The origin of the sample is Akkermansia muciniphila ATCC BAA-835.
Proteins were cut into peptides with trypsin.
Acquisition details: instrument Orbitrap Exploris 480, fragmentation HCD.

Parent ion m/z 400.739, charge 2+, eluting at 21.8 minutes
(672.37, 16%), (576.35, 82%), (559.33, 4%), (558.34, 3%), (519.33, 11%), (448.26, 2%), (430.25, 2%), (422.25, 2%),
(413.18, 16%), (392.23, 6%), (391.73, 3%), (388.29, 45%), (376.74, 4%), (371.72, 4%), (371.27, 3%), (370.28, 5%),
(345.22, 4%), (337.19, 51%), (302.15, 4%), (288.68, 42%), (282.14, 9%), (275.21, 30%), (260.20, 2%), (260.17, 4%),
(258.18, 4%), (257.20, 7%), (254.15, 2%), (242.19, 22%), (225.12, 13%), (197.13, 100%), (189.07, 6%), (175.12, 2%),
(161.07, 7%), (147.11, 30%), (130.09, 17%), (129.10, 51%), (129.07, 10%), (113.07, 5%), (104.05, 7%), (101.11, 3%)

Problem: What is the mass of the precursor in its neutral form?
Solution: By the relation M = (m/z − 1.00728) × 2, M is 799.463 Da.

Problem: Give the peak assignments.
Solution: 101.11 imm(K), 104.05 imm(M), 129.10 y1-18, 130.09 y1-17, 147.11 y1, 161.07 int GM-28, 189.07 int GM, 197.13 a2, 225.12 b2, 242.19 int LK, 254.15 a3, 257.20 y2-18, 258.18 y2-17, 260.17 y4^2, 275.21 y2, 282.14 b3, 288.68 y5^2, 302.15 int IGM, 345.22 y6^2, 370.28 y3-18, 371.27 y3-17, 388.29 y3, 391.73 precursor-18^2, 392.23 precursor-17^2, 413.18 b4, 430.25 int GMLK, 519.33 y4, 559.33 y5-17, 576.35 y5

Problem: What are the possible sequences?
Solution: (pyro)-QIGMLKK
Confidence in the match: 99%
Not ruled out: -